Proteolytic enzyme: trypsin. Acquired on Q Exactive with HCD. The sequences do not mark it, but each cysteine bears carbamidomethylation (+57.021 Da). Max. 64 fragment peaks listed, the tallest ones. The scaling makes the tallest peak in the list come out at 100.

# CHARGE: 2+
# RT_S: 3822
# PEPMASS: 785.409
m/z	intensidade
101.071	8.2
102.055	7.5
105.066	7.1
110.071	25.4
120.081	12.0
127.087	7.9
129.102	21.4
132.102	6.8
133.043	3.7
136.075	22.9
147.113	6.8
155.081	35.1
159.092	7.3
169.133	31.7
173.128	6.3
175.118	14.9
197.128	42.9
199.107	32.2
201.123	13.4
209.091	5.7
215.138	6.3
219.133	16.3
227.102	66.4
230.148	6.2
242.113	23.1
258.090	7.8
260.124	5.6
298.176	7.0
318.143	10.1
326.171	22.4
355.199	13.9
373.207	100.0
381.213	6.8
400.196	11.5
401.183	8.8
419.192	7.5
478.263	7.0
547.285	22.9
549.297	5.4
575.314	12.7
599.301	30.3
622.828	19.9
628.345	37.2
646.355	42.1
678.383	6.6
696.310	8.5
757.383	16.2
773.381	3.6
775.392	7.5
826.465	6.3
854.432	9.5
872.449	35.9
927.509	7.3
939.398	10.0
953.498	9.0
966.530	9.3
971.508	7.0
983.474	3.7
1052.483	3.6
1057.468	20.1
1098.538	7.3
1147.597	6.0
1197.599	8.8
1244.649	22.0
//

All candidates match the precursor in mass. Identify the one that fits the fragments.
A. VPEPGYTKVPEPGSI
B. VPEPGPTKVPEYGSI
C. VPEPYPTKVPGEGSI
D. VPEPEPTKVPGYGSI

A; VPEPGYTKVPEPGSI.

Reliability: 99%
Assigned peaks: 102.055: immonium E | 127.087: int. PG-CO | 132.102: y1 | 136.075: immonium Y | 155.081: int. PG | 169.133: a2 | 197.128: b2 | 199.107: int. PE-CO | 201.123: y2-H2O | 209.091: int. PE-H2O | 219.133: y2 | 227.102: int. PE | 230.148: int. TK | 242.113: int. PGS | 298.176: a3 | 318.143: int. PGY | 326.171: b3 | 355.199: y4-H2O | 373.207: y4 | 419.192: int. PGYT | 547.285: int. PGYTK | 599.301: y6 | 622.828: y12²⁺ | 646.355: int. PGYTKV | 826.465: y8 | 854.432: b8-H2O | 872.449: b8 | 927.509: y9 | 953.498: b9-H2O | 971.508: b9 | 1147.597: y11 | 1244.649: y12